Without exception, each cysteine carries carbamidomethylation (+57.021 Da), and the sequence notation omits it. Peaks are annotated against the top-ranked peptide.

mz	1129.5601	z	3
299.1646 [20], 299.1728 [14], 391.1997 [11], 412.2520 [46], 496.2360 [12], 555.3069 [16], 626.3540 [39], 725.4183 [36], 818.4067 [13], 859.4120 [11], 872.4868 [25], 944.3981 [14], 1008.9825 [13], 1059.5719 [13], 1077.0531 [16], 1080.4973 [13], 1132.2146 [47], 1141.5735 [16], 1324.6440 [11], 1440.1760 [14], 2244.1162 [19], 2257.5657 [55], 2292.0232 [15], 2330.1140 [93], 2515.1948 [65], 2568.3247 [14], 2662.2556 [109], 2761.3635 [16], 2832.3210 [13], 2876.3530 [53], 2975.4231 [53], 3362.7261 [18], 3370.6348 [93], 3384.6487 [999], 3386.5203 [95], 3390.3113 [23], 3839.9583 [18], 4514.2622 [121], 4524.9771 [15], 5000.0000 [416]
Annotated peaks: 944.3981 -> y7 | 2515.1948 -> y21 | 2662.2556 -> y22 +F | 2761.3635 -> y23 +V | 2876.3530 -> y24 +D | 2975.4231 -> y25 +V | 299.1728 -> b3 +LNA | 412.2520 -> b4 +I | 626.3540 -> b6 +VD | 725.4183 -> b7 +V | 872.4868 -> b8 +F | 391.1997 -> y3-NH3
Hits:
  LNAIVDVFWPEISDSISKVESLYEDENFK (90%)
Modifications: none
Elemental formula: C155H232N34O51
Mass error: -0.6 ppm
Share of listed intensity explained: 18%
Bond coverage: 7 of 28
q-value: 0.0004
Precursor neutral mass: 3385.658 Da

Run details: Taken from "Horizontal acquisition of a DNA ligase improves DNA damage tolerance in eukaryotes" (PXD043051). In terms of species, the sample is from Adineta vaga. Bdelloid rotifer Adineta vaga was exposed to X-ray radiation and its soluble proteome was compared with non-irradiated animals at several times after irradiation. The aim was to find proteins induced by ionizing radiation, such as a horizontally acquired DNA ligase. Sample details: material: whole animal soluble protein extract. The protein sample was treated with trypsin for digestion. These spectra were measured on timsTOF Pro.